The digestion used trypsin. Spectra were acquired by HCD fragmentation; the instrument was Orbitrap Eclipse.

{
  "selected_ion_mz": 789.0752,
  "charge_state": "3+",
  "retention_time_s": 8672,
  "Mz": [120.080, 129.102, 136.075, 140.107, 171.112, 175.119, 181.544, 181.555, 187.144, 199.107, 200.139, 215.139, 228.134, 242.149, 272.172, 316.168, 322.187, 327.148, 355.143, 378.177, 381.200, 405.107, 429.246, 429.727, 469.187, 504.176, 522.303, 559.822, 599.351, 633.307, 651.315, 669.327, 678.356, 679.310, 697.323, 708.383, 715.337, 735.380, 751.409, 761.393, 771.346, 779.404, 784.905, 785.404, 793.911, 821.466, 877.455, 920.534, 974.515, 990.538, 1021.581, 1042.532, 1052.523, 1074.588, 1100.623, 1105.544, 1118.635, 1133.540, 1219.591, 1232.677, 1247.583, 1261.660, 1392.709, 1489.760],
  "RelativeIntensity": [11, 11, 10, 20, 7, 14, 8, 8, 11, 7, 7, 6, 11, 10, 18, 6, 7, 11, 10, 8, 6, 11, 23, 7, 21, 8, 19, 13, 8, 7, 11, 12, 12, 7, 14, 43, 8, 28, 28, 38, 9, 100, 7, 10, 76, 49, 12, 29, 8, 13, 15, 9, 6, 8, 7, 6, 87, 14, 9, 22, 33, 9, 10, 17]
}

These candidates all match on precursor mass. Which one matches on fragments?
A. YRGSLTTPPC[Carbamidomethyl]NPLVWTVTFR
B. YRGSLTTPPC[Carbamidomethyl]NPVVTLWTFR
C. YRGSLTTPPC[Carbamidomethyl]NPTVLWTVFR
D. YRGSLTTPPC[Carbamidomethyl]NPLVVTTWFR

Pick C, YRGSLTTPPC[Carbamidomethyl]NPTVLWTVFR.

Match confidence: very high
Peak assignments:
y1 +R 175.12
y2 +F 322.19
y4 +TV 522.30
y5 +W 708.38
y6 +L 821.47
y7 +V 920.53
y8 +T 1021.58
y9 +P 1118.64
y9²⁺ 559.82
y10 +N 1232.68
y11 +C[Carbamidomethyl] 1392.71
y12 +P 1489.76
y13²⁺ +P 793.91
b6 678.36
b7 +T 779.40
b10 +PPC[Carbamidomethyl] 1133.54
b11 +N 1247.58
y9-H2O 1100.62
y13-H2O²⁺ 784.91
y13-NH3²⁺ 785.40
b7-H2O 761.39
b7-H2O²⁺ 381.20
b8-H2O²⁺ 429.73
a7 751.41
a10 1105.54
a11 1219.59
TP-CO internal 171.11
LT-CO internal 187.14
TP internal 199.11
LT internal 215.14
PPC[Carbamidomethyl] internal 355.14
PPC[Carbamidomethyl]N internal 469.19
F immonium 120.08
Y immonium 136.08